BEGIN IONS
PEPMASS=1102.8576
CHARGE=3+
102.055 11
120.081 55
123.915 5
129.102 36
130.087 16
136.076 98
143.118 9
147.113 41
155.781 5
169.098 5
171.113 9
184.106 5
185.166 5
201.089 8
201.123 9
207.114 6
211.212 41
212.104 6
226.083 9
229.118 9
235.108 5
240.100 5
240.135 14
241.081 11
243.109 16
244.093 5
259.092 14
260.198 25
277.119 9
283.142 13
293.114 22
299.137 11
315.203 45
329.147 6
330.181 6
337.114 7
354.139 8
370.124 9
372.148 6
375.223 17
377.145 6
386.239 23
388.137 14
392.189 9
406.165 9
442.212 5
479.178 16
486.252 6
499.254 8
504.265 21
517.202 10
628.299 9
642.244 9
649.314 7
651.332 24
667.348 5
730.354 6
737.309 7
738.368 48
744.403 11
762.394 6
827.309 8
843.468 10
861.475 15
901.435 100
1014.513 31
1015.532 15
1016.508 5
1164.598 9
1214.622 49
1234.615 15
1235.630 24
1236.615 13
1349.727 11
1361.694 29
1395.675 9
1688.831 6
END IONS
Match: EKLDYLVENQYYEEEFLSLYSFEDIK
Assignment confidence: very high, 99%
Formula: C154H220N30O51 | Precursor mass error: -1.0 ppm | Explained intensity: 69% | Source protein: Ribonucleoside-diphosphate reductase subunit alpha (nrdE, P50620) | Neutral mass: 3305.551 Da
Fragment matches: 147.113 y1; 260.198 y2; 375.223 y3; 504.265 y4; 651.332 y5; 738.368 y6; 901.435 y7; 1014.513 y8; 1214.622 y10; 1361.694 y11; 486.252 b4; 649.314 b5; 762.394 b6; 861.475 b7; 1395.675 b11; 129.102 y1-H2O; 130.087 y1-NH3; 442.212 y7-H2O²⁺; 499.254 y8-NH3²⁺; 240.135 b2-H2O; 744.403 b6-H2O; 843.468 b7-H2O; 102.055 a1; 201.123 internal LS; 207.114 internal SF-CO; 226.083 internal EN-H2O; 229.118 internal LD; 235.108 internal SF; 241.081 internal EE-H2O; 243.109 internal NQ; 244.093 internal EN; 259.092 internal EE; 277.119 internal EF; 293.114 internal YE; 354.139 internal ENQ-H2O; 370.124 internal EEE-H2O; 372.148 internal ENQ; 388.137 internal EEE; 479.178 internal SFED; 120.081 imm. F; 136.076 imm. Y

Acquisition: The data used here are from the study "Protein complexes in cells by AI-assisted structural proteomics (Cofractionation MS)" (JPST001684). Organism: Bacillus subtilis subsp. subtilis str. 168. Experimental condition: strain: 168. Protease for the digest: trypsin. The mass spectrometer used for acquisition was Q Exactive.